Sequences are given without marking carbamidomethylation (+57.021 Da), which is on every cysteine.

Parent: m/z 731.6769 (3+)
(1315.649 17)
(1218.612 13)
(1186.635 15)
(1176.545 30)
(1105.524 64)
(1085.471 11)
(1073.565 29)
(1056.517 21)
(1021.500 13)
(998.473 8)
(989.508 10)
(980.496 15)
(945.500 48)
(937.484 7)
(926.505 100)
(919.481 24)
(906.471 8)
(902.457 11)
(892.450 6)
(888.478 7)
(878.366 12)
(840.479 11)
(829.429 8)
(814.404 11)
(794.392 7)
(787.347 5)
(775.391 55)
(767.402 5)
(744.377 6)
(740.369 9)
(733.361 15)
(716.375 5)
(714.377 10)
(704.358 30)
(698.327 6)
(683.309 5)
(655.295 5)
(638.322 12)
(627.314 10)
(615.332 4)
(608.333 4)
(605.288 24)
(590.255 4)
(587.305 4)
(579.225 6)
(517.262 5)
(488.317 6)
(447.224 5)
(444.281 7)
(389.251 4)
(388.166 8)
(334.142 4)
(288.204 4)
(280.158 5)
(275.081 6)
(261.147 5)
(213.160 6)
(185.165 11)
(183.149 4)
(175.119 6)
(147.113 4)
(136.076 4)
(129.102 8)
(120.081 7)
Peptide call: LSM(+15.99)ACPAMPLCGLAVTEAER, highly likely
PTMs: oxidation on M3
Chemical formula: C90H153N25O30S4
Share of listed intensity explained: 32%
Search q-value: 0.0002
Peak assignments: 175.119 [y1], 579.225 [b5], 605.288 [y5], 704.358 [y6], 775.391 [y7], 878.366 [b8], 888.478 [y8], 945.500 [y9], 1105.524 [y10], 1218.612 [y11]

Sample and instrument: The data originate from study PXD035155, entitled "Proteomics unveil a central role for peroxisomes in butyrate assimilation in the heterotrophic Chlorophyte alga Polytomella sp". The sample analysed here came from Polytomella sp. SAG 198.80. Sample conditions: strain: SAG 198.80; material: cells; medium: HBP medium with butyrate (1 gC/L); time: exponential growth phase. Peptides were produced with trypsin as the protease. Data acquired on Q Exactive HF.